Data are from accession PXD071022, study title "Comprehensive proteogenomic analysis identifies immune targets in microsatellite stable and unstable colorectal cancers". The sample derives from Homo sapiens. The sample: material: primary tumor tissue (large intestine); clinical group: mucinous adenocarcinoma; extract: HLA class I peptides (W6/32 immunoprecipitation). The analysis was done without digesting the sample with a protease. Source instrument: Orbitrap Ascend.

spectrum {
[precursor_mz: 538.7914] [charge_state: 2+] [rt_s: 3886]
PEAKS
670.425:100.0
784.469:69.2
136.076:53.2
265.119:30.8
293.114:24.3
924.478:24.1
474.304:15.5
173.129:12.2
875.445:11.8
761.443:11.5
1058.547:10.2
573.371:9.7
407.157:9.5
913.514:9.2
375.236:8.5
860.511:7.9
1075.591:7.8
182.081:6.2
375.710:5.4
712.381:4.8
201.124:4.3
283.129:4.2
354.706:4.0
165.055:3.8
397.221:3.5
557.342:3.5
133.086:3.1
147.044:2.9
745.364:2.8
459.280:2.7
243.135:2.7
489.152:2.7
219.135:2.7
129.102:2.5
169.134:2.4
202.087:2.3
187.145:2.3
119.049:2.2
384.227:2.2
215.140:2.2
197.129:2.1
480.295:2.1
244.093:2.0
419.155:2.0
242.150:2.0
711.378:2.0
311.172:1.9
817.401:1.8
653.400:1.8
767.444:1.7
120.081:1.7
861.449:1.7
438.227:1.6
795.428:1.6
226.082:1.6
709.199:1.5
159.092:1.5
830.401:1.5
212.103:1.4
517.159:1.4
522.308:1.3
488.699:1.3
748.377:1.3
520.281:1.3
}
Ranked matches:
1. YENPVVSRI - 98%
PTMs: none
Bond coverage: 6 of 8
Protein match: Prolyl 4-hydroxylase subunit alpha-1 (P4HA1, P13674)
Order not fixed by the main ion series: S7-I9
Fragment matches: 375.236 y3 | 474.304 y4 | 573.371 y5 | 670.425 y6 | 784.469 y7 | 913.514 y8 | 293.114 b2 | 407.157 b3 | 653.400 y6-NH3 | 767.444 y7-NH3 | 384.227 y7-NH3^2 | 265.119 a2 | 169.134 internal-PV-CO | 197.129 internal-PV | 212.103 internal-NP | 226.082 internal-EN-H2O | 244.093 internal-EN | 311.172 internal-NPV | 136.076 imm(Y)